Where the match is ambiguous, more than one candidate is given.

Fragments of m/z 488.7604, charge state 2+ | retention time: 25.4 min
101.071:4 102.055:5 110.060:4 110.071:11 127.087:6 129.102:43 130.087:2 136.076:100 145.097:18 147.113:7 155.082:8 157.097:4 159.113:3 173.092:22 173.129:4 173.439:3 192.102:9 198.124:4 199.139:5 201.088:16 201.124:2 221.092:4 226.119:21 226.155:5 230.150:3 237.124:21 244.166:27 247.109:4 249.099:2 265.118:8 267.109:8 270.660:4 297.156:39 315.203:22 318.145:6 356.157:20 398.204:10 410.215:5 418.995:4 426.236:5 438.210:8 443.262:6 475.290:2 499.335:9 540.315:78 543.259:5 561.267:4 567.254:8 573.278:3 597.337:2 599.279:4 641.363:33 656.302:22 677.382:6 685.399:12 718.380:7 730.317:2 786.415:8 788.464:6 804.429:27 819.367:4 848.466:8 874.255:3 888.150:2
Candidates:
#1 ATYTPQAPK - secure
Molecular formula: C44H69N11O14; Calculated monoisotopic mass: 975.5025 Da; Matched intensity: 69%; Order not fixed by the main ion series: A1-T2
Explained peaks:
m/z 136.076: Imm-Y
m/z 540.315: y5
m/z 129.102: y1-H2O
m/z 297.156: internal-PQA
m/z 641.363: y6
m/z 804.429: y7
m/z 244.166: y2
m/z 315.203: y3
m/z 173.092: b2
m/z 226.119: internal-PQ
m/z 237.124: internal-TY-CO
m/z 145.097: a2
m/z 398.204: internal-TPQA
m/z 265.118: internal-TY
m/z 155.082: b2-H2O
m/z 786.415: y7-H2O
m/z 147.113: y1
m/z 443.262: y4
m/z 318.145: b3-H2O
m/z 226.155: y2-H2O
m/z 426.236: y4-NH3
m/z 270.660: y5++
m/z 101.071: Imm-Q
m/z 247.109: internal-TY-H2O
m/z 198.124: internal-PQ-CO
m/z 130.087: y1-NH3

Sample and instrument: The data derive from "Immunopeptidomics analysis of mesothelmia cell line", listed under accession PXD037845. The sample comes from Homo sapiens. Measurement was carried out with no protease digestion. The mass spectrometer used for acquisition was Orbitrap Fusion.